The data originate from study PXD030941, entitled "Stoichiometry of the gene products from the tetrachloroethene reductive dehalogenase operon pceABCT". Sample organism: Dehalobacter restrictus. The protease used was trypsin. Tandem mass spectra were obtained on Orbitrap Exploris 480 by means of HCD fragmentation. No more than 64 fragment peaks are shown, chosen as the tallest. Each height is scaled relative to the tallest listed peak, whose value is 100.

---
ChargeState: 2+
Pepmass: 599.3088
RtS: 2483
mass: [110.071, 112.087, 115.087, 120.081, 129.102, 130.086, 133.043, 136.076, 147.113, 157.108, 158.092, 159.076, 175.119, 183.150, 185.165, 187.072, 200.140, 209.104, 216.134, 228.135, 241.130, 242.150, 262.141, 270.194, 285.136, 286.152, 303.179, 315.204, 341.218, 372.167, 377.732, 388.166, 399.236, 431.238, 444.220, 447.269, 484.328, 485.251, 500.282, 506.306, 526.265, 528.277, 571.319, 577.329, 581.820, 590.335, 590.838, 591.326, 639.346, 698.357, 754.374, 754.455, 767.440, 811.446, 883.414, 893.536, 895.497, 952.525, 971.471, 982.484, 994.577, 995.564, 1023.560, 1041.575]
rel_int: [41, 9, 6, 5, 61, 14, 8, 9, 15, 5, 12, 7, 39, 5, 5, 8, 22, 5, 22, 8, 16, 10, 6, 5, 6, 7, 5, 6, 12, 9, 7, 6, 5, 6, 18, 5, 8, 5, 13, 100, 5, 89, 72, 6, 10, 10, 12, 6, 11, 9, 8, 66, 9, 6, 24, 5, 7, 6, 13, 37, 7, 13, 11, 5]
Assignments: y1 +R 175.119; y4 +YST 526.265; y5 +I 639.346; y6 +D 754.374; y7 +E 883.414; y8 +V 982.484; b2 +SK 216.134; b3 +V 315.204; y1-H2O 157.108; y1-NH3 158.092; immonium R-NH3 112.087; immonium Y 136.076
Peptide call: SKVEDIYSTR, probability 0.99
Theoretical neutral mass: 1196.6037 Da
Share of listed intensity explained: 18%
Bond coverage: 6 of 9
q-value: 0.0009
Protein match: TetR family transcriptional regulator (GQ588_04555, A0A857DH62)
Taxon: Dehalobacter restrictus
Likely also present: NIC[+57.0215]LVGHGGSGK (2+, m/z 599.80): y1 147.113; b2 228.135; b3 388.166; y8 698.357; y9 811.446; y10 971.471